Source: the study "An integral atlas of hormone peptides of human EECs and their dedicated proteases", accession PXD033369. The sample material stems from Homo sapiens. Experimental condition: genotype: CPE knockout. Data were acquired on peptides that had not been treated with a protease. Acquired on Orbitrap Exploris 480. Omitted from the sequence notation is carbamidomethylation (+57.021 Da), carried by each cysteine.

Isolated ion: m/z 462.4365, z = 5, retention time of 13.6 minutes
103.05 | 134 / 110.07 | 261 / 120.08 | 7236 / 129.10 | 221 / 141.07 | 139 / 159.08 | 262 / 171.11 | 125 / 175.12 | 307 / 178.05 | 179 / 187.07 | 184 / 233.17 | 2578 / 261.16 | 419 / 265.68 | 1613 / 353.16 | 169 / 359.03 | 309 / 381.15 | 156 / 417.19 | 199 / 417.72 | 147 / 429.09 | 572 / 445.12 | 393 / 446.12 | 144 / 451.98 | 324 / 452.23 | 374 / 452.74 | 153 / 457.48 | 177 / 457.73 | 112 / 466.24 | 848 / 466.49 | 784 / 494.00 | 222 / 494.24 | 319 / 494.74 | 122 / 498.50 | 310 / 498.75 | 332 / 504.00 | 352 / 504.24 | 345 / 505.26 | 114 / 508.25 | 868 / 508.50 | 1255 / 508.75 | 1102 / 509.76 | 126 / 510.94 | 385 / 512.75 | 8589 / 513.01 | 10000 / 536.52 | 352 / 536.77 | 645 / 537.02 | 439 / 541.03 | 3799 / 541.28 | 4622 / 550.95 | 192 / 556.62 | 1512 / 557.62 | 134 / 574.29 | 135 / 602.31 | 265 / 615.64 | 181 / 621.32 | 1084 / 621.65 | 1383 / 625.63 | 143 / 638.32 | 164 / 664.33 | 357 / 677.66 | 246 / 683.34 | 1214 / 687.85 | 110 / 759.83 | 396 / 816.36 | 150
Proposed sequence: FLGEGHHRVQENQMDKARR
P(correct): 0.99
Close rivals: none
PTMs: none
Molecular formula: C96H154N36O29S
Theoretical neutral mass: 2307.1403 Da
Precursor mass error: +2.5 ppm
Share of listed intensity explained: 33%
Bond coverage: 13 of 18
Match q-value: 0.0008
Source protein: Secretogranin-1 (CHGB, P05060)
Observed mass: 2307.146 Da
Peak assignments: y1 = 175.12, y4++ = 265.68, y7++ = 452.74, y8++ = 509.76, y9++ = 574.29, y10++ = 638.32, y11++ = 687.85, y12+++ = 510.94, y13+++ = 556.62, y14+++ = 602.31, y15+++ = 621.32, y16+++ = 664.33, y17+++ = 683.34, b2 = 261.16, b5 = 504.24, a2 = 233.17, internal GEGH = 381.15, immonium H = 110.07, immonium F = 120.08, y15+++ isotope = 621.65